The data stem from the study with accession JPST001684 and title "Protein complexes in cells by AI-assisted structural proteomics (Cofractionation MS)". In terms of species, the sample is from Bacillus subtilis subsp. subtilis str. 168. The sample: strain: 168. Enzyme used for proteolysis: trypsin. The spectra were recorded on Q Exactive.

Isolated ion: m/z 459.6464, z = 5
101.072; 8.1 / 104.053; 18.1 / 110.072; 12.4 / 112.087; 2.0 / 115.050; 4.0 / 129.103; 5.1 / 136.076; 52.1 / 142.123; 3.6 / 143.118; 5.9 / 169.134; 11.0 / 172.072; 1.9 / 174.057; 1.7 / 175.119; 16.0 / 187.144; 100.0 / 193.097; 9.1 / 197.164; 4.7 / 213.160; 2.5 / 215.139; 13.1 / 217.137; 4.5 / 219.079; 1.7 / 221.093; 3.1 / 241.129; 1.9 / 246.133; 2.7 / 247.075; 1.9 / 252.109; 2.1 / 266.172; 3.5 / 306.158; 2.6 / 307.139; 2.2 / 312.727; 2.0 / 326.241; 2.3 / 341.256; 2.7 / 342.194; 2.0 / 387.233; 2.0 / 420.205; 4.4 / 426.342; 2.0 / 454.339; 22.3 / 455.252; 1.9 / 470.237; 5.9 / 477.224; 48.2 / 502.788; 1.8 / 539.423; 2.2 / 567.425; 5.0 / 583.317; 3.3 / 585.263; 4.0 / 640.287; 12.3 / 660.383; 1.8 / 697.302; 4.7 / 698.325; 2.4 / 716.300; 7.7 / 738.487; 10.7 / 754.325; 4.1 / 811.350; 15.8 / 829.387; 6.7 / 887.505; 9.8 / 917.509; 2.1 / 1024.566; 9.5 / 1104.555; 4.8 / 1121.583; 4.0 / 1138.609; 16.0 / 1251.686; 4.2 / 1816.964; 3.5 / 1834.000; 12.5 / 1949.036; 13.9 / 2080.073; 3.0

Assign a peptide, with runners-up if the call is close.
TLMDTRPDILNHNIETVRR
Estimated probability: 0.99
Other candidates: nothing close

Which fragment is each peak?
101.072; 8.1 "none" / 104.053; 18.1 "imm M" / 110.072; 12.4 "imm H" / 112.087; 2.0 "imm R-NH3" / 115.050; 4.0 "none" / 129.103; 5.1 "none" / 136.076; 52.1 "none" / 142.123; 3.6 "none" / 143.118; 5.9 "none" / 169.134; 11.0 "none" / 172.072; 1.9 "none" / 174.057; 1.7 "none" / 175.119; 16.0 "y1" / 187.144; 100.0 "a2" / 193.097; 9.1 "none" / 197.164; 4.7 "none" / 213.160; 2.5 "none" / 215.139; 13.1 "b2" / 217.137; 4.5 "none" / 219.079; 1.7 "MD-CO internal" / 221.093; 3.1 "none" / 241.129; 1.9 "none" / 246.133; 2.7 "none" / 247.075; 1.9 "MD internal" / 252.109; 2.1 "NH internal" / 266.172; 3.5 "y4^2" / 306.158; 2.6 "none" / 307.139; 2.2 "none" / 312.727; 2.0 "none" / 326.241; 2.3 "none" / 341.256; 2.7 "none" / 342.194; 2.0 "y8^3" / 387.233; 2.0 "y6^2" / 420.205; 4.4 "none" / 426.342; 2.0 "none" / 454.339; 22.3 "none" / 455.252; 1.9 "none" / 470.237; 5.9 "DTRP internal" / 477.224; 48.2 "none" / 502.788; 1.8 "none" / 539.423; 2.2 "none" / 567.425; 5.0 "none" / 583.317; 3.3 "none" / 585.263; 4.0 "none" / 640.287; 12.3 "none" / 660.383; 1.8 "y5" / 697.302; 4.7 "none" / 698.325; 2.4 "none" / 716.300; 7.7 "none" / 738.487; 10.7 "none" / 754.325; 4.1 "none" / 811.350; 15.8 "none" / 829.387; 6.7 "none" / 887.505; 9.8 "y7" / 917.509; 2.1 "y15^2" / 1024.566; 9.5 "y8" / 1104.555; 4.8 "none" / 1121.583; 4.0 "y9-NH3" / 1138.609; 16.0 "y9" / 1251.686; 4.2 "y10" / 1816.964; 3.5 "y15-NH3" / 1834.000; 12.5 "y15" / 1949.036; 13.9 "y16" / 2080.073; 3.0 "y17"

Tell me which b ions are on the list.
b2.

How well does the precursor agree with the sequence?
Calculated m/z 459.6465 implies an error of -0.2 ppm.

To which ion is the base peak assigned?
m/z 187.144 is labelled a2, which refers to the first 2 residues (TL), charge 1+, minus CO.

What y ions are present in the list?
y1, y4, y5, y6, y7, y8, y9, y10, y15, y16 and y17.